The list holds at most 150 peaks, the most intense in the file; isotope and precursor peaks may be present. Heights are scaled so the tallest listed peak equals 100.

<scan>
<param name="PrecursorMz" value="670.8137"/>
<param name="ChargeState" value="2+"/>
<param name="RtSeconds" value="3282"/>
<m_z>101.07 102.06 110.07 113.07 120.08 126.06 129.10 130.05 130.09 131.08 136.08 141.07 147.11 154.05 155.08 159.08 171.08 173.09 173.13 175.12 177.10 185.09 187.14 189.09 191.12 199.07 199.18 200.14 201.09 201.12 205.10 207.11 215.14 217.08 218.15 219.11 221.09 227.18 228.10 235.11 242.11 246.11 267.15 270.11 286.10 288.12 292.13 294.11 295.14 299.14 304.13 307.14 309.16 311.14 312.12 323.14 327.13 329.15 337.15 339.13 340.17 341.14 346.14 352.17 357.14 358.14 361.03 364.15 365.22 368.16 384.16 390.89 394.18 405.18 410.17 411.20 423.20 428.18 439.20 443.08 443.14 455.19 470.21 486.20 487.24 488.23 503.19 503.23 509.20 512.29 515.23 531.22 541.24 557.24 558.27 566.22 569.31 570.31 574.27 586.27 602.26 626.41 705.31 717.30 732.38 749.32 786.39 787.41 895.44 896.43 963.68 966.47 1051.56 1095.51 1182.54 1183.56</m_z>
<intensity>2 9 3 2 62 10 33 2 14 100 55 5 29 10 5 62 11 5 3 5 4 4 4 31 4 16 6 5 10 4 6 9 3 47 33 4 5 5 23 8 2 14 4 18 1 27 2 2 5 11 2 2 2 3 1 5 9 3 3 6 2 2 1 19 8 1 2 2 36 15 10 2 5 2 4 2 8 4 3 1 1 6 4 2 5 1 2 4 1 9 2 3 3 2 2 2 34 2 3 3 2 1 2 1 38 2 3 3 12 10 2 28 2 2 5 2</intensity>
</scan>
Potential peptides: {"SASEAYYGFFAK": 0.99}
Mods: none | Elemental formula: C64H85N13O19 | Calculated monoisotopic mass: 1339.6085 Da | Error: +3.3 ppm | Explained intensity: 82% | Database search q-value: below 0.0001 | Neutral mass: 1339.613 Da
Fragment matches:
- 102.06: imm(E)
- 120.08: imm(F)
- 129.10: y1-H2O
- 130.09: y1-NH3
- 131.08: a2
- 136.08: imm(Y)
- 141.07: b2-H2O
- 147.11: y1
- 159.08: b2
- 173.09: int(EA-CO)
- 177.10: int(GF-CO)
- 189.09: int(SE-CO)
- 191.12: int(FA-CO)
- 199.07: int(SE-H2O)
- 200.14: y2-H2O
- 201.09: int(EA)
- 201.12: y2-NH3
- 205.10: int(GF)
- 207.11: int(AY-CO)
- 217.08: int(SE)
- 218.15: y2
- 219.11: int(FA)
- 221.09: int(YG)
- 228.10: b3-H2O
- 235.11: int(AY)
- 246.11: b3
- 267.15: int(FF-CO)
- 270.11: int(ASE-H2O)
- 288.12: int(ASE)
- 295.14: int(FF)
- 299.14: int(YY-CO)
- 327.13: int(YY)
- 346.14: int(EAY-H2O)
- 352.17: int(GFF)
- 357.14: b4-H2O
- 358.14: b4-H2O M+1
- 364.15: int(EAY)
- 365.22: y3
- 368.16: int(YGF)
- 384.16: int(YYG)
- 423.20: int(GFFA)
- 428.18: b5-H2O
- 455.19: int(AYYG)
- 512.29: y4
- 515.23: int(YGFF)
- 531.22: int(YYGF)
- 569.31: y5
- 570.31: y5 M+1
- 732.38: y6
- 895.44: y7
- 966.47: y8
- 1095.51: y9
- 1182.54: y10

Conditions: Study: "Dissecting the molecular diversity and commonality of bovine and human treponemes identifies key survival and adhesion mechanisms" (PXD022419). Sample conditions: material: cell pellet. Peptides were generated by digestion with trypsin. Spectra were acquired on Q Exactive.